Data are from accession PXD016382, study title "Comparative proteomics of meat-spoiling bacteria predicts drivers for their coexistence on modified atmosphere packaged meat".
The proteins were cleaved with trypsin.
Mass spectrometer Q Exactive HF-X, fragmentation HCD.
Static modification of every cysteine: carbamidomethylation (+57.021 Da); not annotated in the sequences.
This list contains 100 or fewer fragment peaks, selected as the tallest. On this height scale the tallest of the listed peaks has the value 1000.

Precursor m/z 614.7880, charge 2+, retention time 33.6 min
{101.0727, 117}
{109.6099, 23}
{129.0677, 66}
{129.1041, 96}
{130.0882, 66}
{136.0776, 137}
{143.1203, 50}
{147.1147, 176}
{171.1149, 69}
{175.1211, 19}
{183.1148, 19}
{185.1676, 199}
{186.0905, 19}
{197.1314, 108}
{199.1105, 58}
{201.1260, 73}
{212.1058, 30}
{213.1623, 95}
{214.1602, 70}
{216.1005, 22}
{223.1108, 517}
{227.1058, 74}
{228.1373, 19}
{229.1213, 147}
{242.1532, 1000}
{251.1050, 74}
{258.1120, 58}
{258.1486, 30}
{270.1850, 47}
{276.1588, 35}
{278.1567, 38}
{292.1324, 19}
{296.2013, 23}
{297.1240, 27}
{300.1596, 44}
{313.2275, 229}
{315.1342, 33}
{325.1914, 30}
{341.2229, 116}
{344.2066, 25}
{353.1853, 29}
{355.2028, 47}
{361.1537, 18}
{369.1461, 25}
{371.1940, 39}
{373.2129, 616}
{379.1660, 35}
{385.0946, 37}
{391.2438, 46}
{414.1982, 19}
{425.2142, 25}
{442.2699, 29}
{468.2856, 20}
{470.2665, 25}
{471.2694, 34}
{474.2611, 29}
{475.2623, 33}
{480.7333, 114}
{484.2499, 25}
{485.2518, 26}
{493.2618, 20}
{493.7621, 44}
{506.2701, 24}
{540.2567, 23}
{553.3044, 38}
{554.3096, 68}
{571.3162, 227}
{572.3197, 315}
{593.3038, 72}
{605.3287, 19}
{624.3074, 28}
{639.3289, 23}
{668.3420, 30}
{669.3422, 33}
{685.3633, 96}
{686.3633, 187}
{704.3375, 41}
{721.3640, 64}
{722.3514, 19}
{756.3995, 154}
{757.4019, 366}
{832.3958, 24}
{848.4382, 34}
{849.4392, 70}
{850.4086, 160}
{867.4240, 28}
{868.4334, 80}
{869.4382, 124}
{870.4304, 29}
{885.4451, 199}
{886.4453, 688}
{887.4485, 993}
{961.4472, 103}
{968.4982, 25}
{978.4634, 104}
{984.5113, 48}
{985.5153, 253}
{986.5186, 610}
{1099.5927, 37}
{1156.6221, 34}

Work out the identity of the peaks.
y1 = 147.1147 | y2 = 278.1567 | y3 = 391.2438 | y4 = 506.2701 | y5 = 593.3038 | y6 = 721.3640 | y7 = 850.4086 | y8 = 978.4634 | b2 = 251.1050 | b3 = 379.1660 | y1-H2O = 129.1041 | y1-NH3 = 130.0882 | y6-NH3 = 704.3375 | y7-H2O = 832.3958 | y8-NH3 = 961.4472 | y8-H2O^2 = 480.7333 | b3-H2O = 361.1537 | a2 = 223.1108 | immonium Q = 101.0727 | immonium Y = 136.0776

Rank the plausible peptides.
* SYQEQSDLMK - 99%
Probably co-isolated: AGLVEANPTPEK (2+), giving b2 = 129.0677 | b3 = 242.1532 | y2 = 276.1588 | b4 = 341.2229 | y3 = 373.2129 | b5 = 470.2665 | y4 = 474.2611 | y5 = 571.3162 | y6 = 685.3633 | y7 = 756.3995 | y8 = 885.4451 | y9 = 984.5113